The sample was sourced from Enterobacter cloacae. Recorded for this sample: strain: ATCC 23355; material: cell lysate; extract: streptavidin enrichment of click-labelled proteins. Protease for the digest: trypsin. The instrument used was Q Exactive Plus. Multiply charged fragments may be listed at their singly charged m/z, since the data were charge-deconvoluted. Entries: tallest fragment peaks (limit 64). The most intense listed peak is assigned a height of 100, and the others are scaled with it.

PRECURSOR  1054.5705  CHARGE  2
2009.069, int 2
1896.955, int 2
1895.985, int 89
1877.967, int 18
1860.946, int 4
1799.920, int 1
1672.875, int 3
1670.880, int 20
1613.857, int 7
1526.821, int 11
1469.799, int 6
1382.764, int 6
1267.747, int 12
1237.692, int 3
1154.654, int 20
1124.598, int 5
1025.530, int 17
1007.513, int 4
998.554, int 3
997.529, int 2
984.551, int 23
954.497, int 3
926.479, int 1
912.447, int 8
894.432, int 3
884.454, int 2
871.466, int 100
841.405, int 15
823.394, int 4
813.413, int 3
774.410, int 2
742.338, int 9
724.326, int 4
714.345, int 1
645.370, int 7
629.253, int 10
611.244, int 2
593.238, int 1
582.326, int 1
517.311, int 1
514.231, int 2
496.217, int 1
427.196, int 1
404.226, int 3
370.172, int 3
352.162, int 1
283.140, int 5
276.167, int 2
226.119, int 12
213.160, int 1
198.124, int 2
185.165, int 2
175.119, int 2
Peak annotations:
* 175.12 = y1
* 185.17 = a2
* 198.12 = int PQ-CO
* 213.16 = b2
* 226.12 = int PQ
* 276.17 = y2
* 283.14 = int PQG
* 370.17 = int PQGS
* 404.23 = y3
* 427.20 = int PQGSG
* 514.23 = int PQGSGS
* 517.31 = y4
* 582.33 = b6
* 645.37 = y6
* 774.41 = y7
* 813.41 = a9
* 823.39 = b9-H2O
* 841.41 = b9
* 871.47 = y8
* 954.50 = b10
* 984.55 = y9
* 1124.60 = b12
* 1154.65 = y11
* 1237.69 = b13
* 1267.75 = y12
* 1382.76 = y13
* 1469.80 = y14
* 1526.82 = y15
* 1613.86 = y16
* 1670.88 = y17
* 1877.97 = y19-H2O
* 1895.99 = y19
* 2009.07 = y20
Assignment: VLPQGSGSDLVALPEGAIQTR, strong
PTMs: none | Theoretical neutral mass: 2107.1273 Da | Explained intensity: 83% | Backbone bonds with an ion: 17 of 20 | Neutral mass: 2107.126 Da | Residues the ladder does not order: P3-Q4, V11-A12, G16-A17